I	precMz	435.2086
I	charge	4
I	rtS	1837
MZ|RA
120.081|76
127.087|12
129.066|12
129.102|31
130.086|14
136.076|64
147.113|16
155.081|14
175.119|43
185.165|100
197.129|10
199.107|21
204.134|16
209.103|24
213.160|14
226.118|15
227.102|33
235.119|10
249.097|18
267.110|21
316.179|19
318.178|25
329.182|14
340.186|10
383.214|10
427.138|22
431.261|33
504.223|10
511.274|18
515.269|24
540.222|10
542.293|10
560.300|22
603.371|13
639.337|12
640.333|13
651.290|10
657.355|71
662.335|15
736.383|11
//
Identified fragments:
175.119: y(1)
383.214: y(3)
511.274: y(4)
639.337: y(5)
736.383: y(6)
267.110: b(2)
427.138: b(3)
540.222: b(4)
249.097: b(2)-18
120.081: imm F
Proposed sequence: EHC[Carbamidomethyl]IFLDSPQQAHR (confidence 99%)
Theoretical neutral mass: 1736.8053 Da; Explained intensity: 26%; Bond coverage: 8 of 13; Precursor neutral mass: 1736.805 Da; Residues the ladder does not order: E1-H2, F5-S8, A12-H13
Probably co-isolated: VIPELNGK [z=2] - y(1) 147.113, y(2) 204.134, b(2) 213.160, y(3) 318.178, y(4) 431.261, y(5) 560.300, y(6) 657.355

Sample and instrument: Species listed for the study: Candida albicans and Proteus mirabilis HI4320. Digestion enzyme: trypsin. Measured on Q Exactive HF.